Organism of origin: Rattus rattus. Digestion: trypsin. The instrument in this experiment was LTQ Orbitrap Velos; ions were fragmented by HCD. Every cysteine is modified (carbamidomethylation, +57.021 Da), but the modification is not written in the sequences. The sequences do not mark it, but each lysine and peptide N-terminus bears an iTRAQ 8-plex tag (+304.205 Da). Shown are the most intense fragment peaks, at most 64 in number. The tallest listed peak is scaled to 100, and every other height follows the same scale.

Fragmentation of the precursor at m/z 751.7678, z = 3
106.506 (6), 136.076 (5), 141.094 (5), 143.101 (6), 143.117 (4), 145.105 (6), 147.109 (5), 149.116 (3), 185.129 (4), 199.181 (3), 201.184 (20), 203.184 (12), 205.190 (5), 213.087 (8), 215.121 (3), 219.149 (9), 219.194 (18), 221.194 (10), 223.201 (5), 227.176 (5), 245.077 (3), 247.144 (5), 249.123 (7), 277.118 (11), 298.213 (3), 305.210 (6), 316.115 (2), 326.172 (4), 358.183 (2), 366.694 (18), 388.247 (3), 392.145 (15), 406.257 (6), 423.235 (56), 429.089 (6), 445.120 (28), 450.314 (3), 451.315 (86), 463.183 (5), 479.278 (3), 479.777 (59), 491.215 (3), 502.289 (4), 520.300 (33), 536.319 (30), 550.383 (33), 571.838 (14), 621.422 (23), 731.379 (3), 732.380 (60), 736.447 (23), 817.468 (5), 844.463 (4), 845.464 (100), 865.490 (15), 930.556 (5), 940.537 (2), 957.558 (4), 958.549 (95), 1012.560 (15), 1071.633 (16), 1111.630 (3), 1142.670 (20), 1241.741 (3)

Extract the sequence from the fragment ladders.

The precursor sits at m/z 751.7678 with charge 3+, so the neutral mass is 2252.282 Da.

Here is the y series, read from the C-terminus and starting from water plus a proton (19.018):
y1 451.315: +432.297 = K(+304.21)
y2 550.383: +99.068 = V
y3 621.422: +71.039 = A
y4 736.447: +115.025 = D
y5 865.490: +129.043 = E
y6 1012.560: +147.070 = F
y7 1111.630: +99.070 = V
MH+ - last y ion: 1141.66 = a gap that this step does not resolve

b fragments, read from the N-terminus, starting with one proton (1.007):
b1 406.257: +405.250 = T with the terminal +304.21
b2 520.300: +114.043 = N
b4 732.380: +212.080 = a gap that fits D + P (order open)
b5 845.464: +113.084 = L/I
b6 958.549: +113.085 = L/I
b7 1071.633: +113.084 = L/I
b8 1142.670: +71.037 = A
b9 1241.741: +99.071 = V

The steps fix TN[212.080 Da]LLLAVFEDAVK, where a mass stands for residues that they leave open. L stands for leucine or isoleucine, which have the same mass.

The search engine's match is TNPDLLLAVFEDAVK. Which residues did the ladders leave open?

PD accounts for the 212.080 gap (calc. 212.080).
The whole peptide comes to 2252.288 Da, against 2252.282 measured.

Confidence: 0.99
Fragment assignments: b5 at 845.464 | b6 at 958.549 | y1 at 451.315 | b4 at 732.380 | b2 at 520.300 | y2 at 550.383 | y4 at 736.447 | y3 at 621.422 | b8 at 1142.670 | b7 at 1071.633 | y6 at 1012.560 | int(FED) at 392.145 | y5 at 865.490 | int(FE) at 277.118 | int(VF-CO) at 219.149 | int(PD) at 213.087 | int(FE-CO) at 249.123 | intact tag at 305.210 | b1 at 406.257 | a6 at 930.556 | a5 at 817.468 | int(VF) at 247.144 | int(FEDA) at 463.183 | int(LL) at 227.176 | int(PDL) at 326.172 | int(LA) at 185.129 | b2-H2O at 502.289 | y7 at 1111.630 | b9 at 1241.741 | int(LL-CO) at 199.181 | int(LLA) at 298.213 | int(VFED) at 491.215 | int(ED) at 245.077 | int(EDA) at 316.115 | b6-H2O at 940.537